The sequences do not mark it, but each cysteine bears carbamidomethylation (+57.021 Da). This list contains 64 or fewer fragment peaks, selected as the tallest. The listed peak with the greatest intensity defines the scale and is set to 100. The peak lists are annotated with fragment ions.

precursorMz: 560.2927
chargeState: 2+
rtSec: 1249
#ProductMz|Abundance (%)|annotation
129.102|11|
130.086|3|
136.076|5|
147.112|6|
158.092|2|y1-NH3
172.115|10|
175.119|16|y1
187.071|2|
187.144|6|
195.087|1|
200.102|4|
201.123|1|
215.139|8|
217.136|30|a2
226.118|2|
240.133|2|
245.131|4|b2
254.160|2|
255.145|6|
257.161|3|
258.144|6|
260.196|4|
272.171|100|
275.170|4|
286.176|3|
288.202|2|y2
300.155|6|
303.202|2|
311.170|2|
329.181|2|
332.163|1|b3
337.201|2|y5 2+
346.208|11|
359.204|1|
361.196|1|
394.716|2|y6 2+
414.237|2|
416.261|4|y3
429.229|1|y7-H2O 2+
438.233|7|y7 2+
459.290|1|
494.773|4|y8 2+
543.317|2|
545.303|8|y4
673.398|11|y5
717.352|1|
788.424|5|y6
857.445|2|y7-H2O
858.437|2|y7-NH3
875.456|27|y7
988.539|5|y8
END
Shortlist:
- MLSDKEQLR (confidence 0.99)
Modified residues: none
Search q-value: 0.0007
From protein: Cullin-associated NEDD8-dissociated protein 1 (Cand1, Q6ZQ38)
Position in protein: 95-103
Specificity: one end was not made by the enzyme
Order not shown by the fragments: none

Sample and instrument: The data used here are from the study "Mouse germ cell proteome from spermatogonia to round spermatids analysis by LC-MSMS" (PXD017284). Sample organism: Mus musculus. Enzyme: trypsin. For these measurements the instrument was Q Exactive HF and fragmentation was done by HCD.